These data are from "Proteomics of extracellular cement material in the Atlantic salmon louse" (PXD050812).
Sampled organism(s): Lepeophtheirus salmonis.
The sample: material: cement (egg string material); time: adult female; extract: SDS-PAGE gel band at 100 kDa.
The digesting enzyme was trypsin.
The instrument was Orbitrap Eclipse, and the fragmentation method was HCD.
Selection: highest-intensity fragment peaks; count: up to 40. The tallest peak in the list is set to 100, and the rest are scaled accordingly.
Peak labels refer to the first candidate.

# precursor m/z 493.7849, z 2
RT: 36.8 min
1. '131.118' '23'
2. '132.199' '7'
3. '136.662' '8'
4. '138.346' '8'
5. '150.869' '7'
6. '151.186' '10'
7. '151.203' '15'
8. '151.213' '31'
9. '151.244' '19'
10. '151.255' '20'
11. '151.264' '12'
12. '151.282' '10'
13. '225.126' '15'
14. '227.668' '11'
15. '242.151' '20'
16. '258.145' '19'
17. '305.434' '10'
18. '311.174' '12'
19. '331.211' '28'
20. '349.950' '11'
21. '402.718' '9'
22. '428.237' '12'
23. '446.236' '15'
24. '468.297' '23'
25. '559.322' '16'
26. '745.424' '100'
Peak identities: 331.211 y3 +VGR; 446.236 y4 +D; 559.322 y5 +I; 745.424 y7 +SV; 242.151 b2 +LQ; 428.237 y8-H2O^2; 225.126 b2-NH3; 311.174 b3-H2O
Best candidate: LQSVIDVGR
Probability correct: 99%
Mods: none
Formula: C42H75N13O14
Calculated mass: 985.5556 Da
Bond coverage: 4 of 8
Measured neutral mass: 985.555 Da
Order not shown by the fragments: L1-Q2, S3-V4, V7-R9